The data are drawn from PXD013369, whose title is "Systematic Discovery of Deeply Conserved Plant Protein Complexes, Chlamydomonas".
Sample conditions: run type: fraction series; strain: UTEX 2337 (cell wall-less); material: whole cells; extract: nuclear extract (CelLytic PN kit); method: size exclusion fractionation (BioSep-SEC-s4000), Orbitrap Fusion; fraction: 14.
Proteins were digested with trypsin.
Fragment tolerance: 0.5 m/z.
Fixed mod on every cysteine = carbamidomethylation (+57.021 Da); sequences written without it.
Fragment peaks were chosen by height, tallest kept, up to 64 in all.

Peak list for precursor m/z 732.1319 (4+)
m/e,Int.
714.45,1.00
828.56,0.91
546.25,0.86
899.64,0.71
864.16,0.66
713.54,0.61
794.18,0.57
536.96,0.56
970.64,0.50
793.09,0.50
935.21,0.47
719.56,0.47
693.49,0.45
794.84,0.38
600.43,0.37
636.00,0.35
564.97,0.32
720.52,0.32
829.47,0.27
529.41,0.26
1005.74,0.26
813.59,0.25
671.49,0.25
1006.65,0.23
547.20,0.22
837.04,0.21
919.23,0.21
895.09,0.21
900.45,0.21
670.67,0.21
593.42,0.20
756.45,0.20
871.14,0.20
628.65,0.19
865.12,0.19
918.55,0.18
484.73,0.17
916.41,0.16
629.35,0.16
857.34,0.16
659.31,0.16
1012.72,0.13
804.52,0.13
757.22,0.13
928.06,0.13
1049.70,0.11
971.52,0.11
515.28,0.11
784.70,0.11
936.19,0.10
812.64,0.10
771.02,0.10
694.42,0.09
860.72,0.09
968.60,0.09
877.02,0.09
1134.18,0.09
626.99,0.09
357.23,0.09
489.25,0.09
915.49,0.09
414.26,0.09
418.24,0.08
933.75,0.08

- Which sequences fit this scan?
  TAALSALEASAAAAAAQAEALREQLGAADGR (99%)

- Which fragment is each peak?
  357.23  b4
418.24  y4
489.25  y5
515.28  b6
536.96  y10^2
546.25  y6
547.20  y6 13C
593.42  y11^2
626.99  b15-H2O^2
636.00  b15^2
659.31  y7
671.49  b16^2
693.49  y13^2
771.02  b18^2
793.09  y15^2
828.56  y16^2 or b9
857.34  y27^3
864.16  y17^2
871.14  b20^2
895.09  y28^3
899.64  y18^2
915.49  b10
916.41  y9
918.55  b21-H2O^2 or y29^3
935.21  y19^2
968.60  b11-H2O
970.64  y20^2
1005.74  b22^2
1049.70  y22^2
1134.18  b24^2